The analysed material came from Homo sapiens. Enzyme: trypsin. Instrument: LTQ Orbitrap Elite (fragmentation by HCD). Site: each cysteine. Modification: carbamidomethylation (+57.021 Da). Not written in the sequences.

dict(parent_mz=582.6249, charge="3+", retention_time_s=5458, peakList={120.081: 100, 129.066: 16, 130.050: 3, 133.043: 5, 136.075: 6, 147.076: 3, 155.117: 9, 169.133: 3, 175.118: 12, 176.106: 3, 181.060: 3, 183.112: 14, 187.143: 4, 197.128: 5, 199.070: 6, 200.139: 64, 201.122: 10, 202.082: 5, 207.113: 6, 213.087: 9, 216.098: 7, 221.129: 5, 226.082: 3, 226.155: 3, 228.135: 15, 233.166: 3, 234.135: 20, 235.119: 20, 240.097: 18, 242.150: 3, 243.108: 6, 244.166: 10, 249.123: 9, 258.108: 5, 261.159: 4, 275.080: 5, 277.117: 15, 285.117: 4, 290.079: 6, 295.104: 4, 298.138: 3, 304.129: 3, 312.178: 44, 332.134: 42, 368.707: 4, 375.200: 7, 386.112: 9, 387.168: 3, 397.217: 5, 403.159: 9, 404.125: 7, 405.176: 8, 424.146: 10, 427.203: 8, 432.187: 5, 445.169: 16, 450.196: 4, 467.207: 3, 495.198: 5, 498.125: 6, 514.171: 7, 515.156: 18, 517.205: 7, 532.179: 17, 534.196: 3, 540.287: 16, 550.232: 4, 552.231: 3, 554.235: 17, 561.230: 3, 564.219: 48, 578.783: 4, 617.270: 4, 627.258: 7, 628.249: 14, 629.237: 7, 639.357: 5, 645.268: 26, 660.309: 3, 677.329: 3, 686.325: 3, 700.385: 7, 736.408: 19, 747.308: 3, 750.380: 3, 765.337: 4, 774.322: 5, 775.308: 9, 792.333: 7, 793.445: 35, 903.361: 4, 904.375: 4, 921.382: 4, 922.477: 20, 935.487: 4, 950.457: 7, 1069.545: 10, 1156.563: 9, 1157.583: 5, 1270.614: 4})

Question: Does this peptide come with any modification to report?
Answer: No.

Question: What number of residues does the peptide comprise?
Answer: Residue count: 15.

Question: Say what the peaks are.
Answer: 120.081 imm(F), 175.118 y1, 200.139 a2, 228.135 b2, 312.178 y2, 368.707 y6++, 375.200 b3, 397.217 y7++, 427.203 y3, 450.196 internal FTNS, 540.287 y4, 578.783 y10++, 639.357 y5, 660.309 b6-NH3, 677.329 b6, 686.325 y12++, 736.408 y6, 793.445 y7, 922.477 y8, 1069.545 y9, 1156.563 y10, 1270.614 y11

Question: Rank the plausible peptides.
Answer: {"NLFTNSFEGPVLDHR": "99%"}

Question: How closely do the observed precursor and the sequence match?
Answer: The calculated m/z comes out at 582.6250, for an error of -0.2 ppm.

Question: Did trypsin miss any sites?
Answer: There are none.

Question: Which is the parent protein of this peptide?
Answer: Complement component C8 beta chain (C8B, P07358), residues 180 to 194.